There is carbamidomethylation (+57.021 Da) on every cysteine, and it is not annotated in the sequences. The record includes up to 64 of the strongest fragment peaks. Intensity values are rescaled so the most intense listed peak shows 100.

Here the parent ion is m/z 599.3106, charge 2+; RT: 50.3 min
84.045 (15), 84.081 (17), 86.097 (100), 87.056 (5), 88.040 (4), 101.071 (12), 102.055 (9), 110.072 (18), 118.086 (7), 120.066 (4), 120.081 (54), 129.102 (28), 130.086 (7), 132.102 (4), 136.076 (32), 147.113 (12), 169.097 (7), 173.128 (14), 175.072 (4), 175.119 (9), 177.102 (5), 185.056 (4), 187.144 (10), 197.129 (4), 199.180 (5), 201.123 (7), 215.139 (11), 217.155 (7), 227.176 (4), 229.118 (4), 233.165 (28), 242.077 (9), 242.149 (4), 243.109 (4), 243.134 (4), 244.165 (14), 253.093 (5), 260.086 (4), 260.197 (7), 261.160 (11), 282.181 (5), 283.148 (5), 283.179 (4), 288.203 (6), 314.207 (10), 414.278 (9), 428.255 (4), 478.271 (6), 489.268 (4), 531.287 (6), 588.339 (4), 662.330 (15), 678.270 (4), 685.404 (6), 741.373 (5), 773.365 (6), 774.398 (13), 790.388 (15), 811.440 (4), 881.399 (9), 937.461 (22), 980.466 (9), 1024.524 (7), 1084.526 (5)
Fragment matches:
147.113	y1
260.197	y2
489.268	y4
588.339	y5
774.398	y7
937.461	y8
1084.526	y9
261.160	b2
129.102	y1-H2O
130.086	y1-NH3
233.165	a2
201.123	int. EV-CO
229.118	int. EV
84.045	Imm-E-H2O
84.081	Imm-K-NH3
86.097	Imm-L/I
87.056	Imm-N
88.040	Imm-D
102.055	Imm-E
120.081	Imm-F
136.076	Imm-Y
Proposed sequence: IFYGEVNDIK
How sure: high, 99%
Modifications: none
Chemical formula: C56H84N12O17
Theoretical neutral mass: 1196.6077 Da
Intensity explained: 56%
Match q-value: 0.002
From protein: Coagulation factor XIII A chain (F13A1, P00488)
Species: Homo sapiens
Order taken from the database: G4-E5, N7-D8

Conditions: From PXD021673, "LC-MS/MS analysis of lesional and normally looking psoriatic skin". This sample is of Homo sapiens origin. Experimental condition: material: healthy skin; clinical group: healthy volunteer. Protease used: trypsin. Mass spectrometer Q Exactive, fragmentation HCD.